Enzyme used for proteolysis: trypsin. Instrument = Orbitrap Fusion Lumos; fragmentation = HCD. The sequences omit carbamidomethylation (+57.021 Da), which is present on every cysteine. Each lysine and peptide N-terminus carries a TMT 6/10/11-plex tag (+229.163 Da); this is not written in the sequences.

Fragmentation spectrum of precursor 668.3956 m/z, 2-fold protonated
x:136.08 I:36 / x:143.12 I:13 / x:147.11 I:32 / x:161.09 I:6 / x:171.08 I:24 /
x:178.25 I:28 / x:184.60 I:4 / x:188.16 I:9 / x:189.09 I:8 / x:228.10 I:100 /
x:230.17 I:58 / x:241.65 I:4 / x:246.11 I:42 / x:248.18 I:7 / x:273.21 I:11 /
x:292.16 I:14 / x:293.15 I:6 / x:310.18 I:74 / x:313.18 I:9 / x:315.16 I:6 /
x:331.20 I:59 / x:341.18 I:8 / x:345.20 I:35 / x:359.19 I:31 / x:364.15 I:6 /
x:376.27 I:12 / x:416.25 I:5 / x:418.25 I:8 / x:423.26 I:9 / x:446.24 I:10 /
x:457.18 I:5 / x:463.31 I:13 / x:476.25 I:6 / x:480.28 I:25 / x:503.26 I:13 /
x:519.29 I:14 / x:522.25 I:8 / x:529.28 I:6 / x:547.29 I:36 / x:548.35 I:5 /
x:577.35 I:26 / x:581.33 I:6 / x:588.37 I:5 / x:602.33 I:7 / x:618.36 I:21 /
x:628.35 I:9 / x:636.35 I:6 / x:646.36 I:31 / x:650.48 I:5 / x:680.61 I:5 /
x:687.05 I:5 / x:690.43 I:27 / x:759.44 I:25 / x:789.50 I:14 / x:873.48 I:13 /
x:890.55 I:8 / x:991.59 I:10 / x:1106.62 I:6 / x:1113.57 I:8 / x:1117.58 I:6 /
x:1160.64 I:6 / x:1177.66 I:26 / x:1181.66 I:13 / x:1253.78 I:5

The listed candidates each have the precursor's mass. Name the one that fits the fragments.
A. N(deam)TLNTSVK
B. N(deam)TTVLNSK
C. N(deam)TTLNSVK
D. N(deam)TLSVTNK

Option B.

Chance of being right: 99%
Peak labels: [(230.17, "whole tag"), (547.29, "b3"), (345.20, "b1"), (646.36, "b4"), (690.43, "y4"), (577.35, "y3"), (759.44, "b5"), (618.36, "a4"), (789.50, "y5"), (519.29, "a3"), (463.31, "y2"), (873.48, "b6"), (376.27, "y1"), (991.59, "y7"), (446.24, "b2"), (628.35, "b4-H2O"), (890.55, "y6"), (418.25, "a2"), (529.28, "b3-H2O"), (315.16, "LNS internal")]